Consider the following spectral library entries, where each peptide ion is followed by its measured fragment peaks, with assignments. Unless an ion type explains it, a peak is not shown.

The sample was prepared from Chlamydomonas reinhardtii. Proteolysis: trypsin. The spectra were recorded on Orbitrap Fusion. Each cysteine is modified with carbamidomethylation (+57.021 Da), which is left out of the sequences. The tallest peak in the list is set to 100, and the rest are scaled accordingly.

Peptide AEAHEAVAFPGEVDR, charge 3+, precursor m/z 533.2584
110.0713;6 imm(H)
120.0807;98 imm(F)
127.0862;5 int(PG-28)
155.0809;5 int(PG)
158.0915;2 y1-17
175.1188;33 y1
187.0711;1 int(GE)
209.1028;1 int(AH)
267.1069;2 int(HE)
284.1237;9 int(PGE)
290.1451;2 y2
336.6685;60 y6^2+
338.1446;7 int(EAH)
381.1862;3 a4
383.1911;2 int(PGEV)
389.2144;14 y3
409.1825;9 b4
498.2199;5 int(PGEVD)
510.2305;2 a5
518.2565;14 y4
538.2238;17 b5
557.2653;2 y5-18
575.2769;72 y5
581.2645;6 a6
609.2623;31 b6
655.3082;2 y6-17
672.3292;100 y6
708.3291;38 b7
751.3760;3 a8
779.3659;39 b8
819.4017;2 y7
926.4318;6 b9
Posterior probability: 0.98